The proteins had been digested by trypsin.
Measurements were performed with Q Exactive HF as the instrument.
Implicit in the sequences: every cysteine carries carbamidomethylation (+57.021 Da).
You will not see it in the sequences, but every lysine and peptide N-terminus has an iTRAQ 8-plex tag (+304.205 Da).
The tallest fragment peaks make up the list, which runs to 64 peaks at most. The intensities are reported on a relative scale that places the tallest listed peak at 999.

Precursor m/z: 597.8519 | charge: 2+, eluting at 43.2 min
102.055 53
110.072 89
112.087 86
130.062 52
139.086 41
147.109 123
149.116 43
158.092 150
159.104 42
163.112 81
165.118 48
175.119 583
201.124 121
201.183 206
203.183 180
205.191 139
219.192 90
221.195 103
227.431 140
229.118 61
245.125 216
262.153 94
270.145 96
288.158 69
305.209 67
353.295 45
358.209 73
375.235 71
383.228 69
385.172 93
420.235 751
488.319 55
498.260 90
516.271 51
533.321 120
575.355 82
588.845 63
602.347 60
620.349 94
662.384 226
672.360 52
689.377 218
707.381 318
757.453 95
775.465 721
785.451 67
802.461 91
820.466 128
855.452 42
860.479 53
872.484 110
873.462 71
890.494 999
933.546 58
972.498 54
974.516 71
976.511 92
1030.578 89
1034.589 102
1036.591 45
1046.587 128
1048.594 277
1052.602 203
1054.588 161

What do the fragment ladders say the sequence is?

For the precursor at m/z 597.8519 in charge state 2+, the neutral mass is 1193.689 Da.

For the y series, read from the C-terminus and start from water plus a proton (19.018):
y1 175.119: +156.101 = R
y2 262.153: +87.034 = S
y3 375.235: +113.082 = L/I
y4 488.319: +113.084 = L/I
y5 575.355: +87.036 = S
y6 662.384: +87.029 = S
y7 775.465: +113.081 = L/I
From the last y ion to the whole peptide (MH+): 419.23 = D with the terminal +304.21

The b series goes from the N-terminus, and its starting value is a proton (1.007):
b1 420.235: +419.228 = D with the terminal +304.21
b2 533.321: +113.086 = L/I
b3 620.349: +87.028 = S
b4 707.381: +87.032 = S
b5 820.466: +113.085 = L/I
b6 933.546: +113.080 = L/I
From: last b ion; to: whole peptide (MH+ - H2O); difference: 243.14 = a gap (could be R + S, in either order)

We match the spectrum to DISSLLSR, calculated mass 1193.692 Da. The mass differences alone cannot distinguish L from I.

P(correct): 99%
Fragment matches: 112.087 is R-NH3 immonium | 158.092 is y1-NH3 | 175.119 is y1 | 201.124 is int(IS) | 245.125 is y2-NH3 | 262.153 is y2 | 358.209 is y3-NH3 | 375.235 is y3 | 420.235 is b1 | 488.319 is y4 | 533.321 is b2 | 575.355 is y5 | 588.845 is precursor-H2O++ | 602.347 is b3-H2O | 620.349 is b3 | 662.384 is y6 | 689.377 is b4-H2O | 707.381 is b4 | 757.453 is y7-H2O | 775.465 is y7 | 802.461 is b5-H2O | 820.466 is b5 | 933.546 is b6